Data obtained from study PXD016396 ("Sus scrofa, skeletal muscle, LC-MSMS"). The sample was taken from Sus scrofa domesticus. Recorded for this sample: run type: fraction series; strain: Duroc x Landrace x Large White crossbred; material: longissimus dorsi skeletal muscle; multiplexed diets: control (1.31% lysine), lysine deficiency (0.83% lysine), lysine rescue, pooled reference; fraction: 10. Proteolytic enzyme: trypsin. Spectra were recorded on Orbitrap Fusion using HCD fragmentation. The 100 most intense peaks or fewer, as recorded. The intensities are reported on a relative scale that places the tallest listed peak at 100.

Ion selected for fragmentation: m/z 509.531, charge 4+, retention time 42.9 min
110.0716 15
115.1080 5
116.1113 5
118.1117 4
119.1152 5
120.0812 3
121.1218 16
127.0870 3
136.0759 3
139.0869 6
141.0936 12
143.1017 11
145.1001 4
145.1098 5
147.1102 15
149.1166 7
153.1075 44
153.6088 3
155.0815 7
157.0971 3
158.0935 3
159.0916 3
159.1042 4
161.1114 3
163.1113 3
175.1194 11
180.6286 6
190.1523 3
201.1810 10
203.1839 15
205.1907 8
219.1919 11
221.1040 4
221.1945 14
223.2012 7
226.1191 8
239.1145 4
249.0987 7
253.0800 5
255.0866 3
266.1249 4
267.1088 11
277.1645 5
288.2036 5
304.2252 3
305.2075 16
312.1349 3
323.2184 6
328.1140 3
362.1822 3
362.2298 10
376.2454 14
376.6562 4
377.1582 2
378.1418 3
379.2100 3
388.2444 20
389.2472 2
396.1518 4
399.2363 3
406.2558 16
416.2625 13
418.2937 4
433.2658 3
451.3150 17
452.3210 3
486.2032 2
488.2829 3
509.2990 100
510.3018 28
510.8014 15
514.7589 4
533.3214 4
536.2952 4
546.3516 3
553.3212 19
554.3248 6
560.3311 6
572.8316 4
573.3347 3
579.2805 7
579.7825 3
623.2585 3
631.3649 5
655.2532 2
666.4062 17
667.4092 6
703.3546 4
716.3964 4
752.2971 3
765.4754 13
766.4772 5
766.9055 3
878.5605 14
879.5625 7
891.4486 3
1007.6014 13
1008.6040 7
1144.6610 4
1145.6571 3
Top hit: (itraq8)-TPGAMEHELVLHQLR
Certainty: 99%
Calculated mass: 2034.0987 Da | Matched intensity: 35% | Bonds covered: 13 of 14
Assigned peaks:
Imm-H 110.0716
tag reporter 115.1080
tag reporter 116.1113
tag reporter 118.1117
tag reporter 119.1152
tag reporter 121.1218
y1-NH3+ 158.0935
y1+ 175.1194
int PGA 226.1191
y4++ 277.1645
y2+ 288.2036
int EHE-H2O 378.1418
int LHQ 379.2100
int EHE 396.1518
y3-NH3+ 399.2363
b1+ 406.2558
y3+ 416.2625
int PGAME 486.2032
b7++ 514.7589
y4-NH3+ 536.2952
y4+ 553.3212
y4+ M+1 554.3248
b3+ 560.3311
y9++ 572.8316
y9++ M+1 573.3347
b8++ 579.2805
b8++ M+1 579.7825
int PGAMEH 623.2585
b4+ 631.3649
y5+ 666.4062
y5+ M+1 667.4092
y6+ 765.4754
y6+ M+1 766.4772
y13++ 766.9055
y7+ 878.5605
y7+ M+1 879.5625
b6+ 891.4486
y8+ 1007.6014
y8+ M+1 1008.6040
y9+ 1144.6610
y9+ M+1 1145.6571